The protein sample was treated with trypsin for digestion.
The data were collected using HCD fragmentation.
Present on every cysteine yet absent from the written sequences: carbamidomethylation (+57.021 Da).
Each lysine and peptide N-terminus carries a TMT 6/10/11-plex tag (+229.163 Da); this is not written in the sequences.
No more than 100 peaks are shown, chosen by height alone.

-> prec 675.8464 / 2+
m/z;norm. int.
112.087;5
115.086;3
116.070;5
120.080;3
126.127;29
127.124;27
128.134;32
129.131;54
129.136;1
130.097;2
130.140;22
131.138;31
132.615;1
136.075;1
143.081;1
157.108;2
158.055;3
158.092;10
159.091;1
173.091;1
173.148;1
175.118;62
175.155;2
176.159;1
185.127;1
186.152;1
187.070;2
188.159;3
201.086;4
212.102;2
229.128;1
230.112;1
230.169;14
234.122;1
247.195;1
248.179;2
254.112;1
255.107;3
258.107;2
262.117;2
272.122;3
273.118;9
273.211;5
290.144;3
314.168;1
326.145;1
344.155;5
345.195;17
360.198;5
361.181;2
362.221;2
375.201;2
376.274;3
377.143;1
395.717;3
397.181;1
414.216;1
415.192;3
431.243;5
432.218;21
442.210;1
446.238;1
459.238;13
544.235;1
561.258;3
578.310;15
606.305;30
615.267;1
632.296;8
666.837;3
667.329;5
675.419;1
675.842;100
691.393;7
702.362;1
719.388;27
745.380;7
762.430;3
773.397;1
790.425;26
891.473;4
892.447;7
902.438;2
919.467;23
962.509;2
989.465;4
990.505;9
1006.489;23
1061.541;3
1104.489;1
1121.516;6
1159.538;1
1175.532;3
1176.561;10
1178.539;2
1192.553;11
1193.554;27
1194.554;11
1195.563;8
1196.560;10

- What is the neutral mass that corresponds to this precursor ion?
  Computed: 1349.678 Da. Method: (m/z − 1.00728) × 2.

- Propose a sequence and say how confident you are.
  {"DNFLAEAADR": "99%"}

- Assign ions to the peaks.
  112.087 immonium R-NH3; 115.086 internal AA-CO; 120.080 immonium F; 126.127 reporter ion; 127.124 reporter ion; 128.134 reporter ion; 129.131 reporter ion; 129.136 reporter ion; 130.140 reporter ion; 131.138 reporter ion; 143.081 internal AA; 157.108 y1-H2O; 158.092 y1-NH3; 173.091 internal AE-CO; 175.118 y1; 185.127 internal LA; 187.070 internal AD; 201.086 internal AE; 230.169 whole tag; 234.122 internal NF-CO; 254.112 internal AEA-H2O; 258.107 internal AAD; 262.117 internal NF; 272.122 internal AEA; 273.118 y2-NH3; 290.144 y2; 314.168 internal LAE; 344.155 y3-NH3; 345.195 b1; 361.181 y3; 375.201 internal NFL; 415.192 y4-NH3; 431.243 a2; 432.218 y4; 442.210 b2-NH3; 446.238 internal NFLA; 459.238 b2; 544.235 y5-NH3; 561.258 y5; 578.310 a3; 606.305 b3; 615.267 y6-NH3; 632.296 y6; 666.837 prec-H2O++; 667.329 prec-NH3++; 675.842 prec++; 691.393 a4; 702.362 b4-NH3; 719.388 b4; 745.380 y7; 762.430 a5; 773.397 b5-NH3; 790.425 b5; 891.473 a6; 892.447 y8; 902.438 b6-NH3; 919.467 b6; 962.509 a7; 989.465 y9-NH3; 990.505 b7; 1006.489 y9; 1061.541 b8; 1159.538 b9-NH3; 1176.561 b9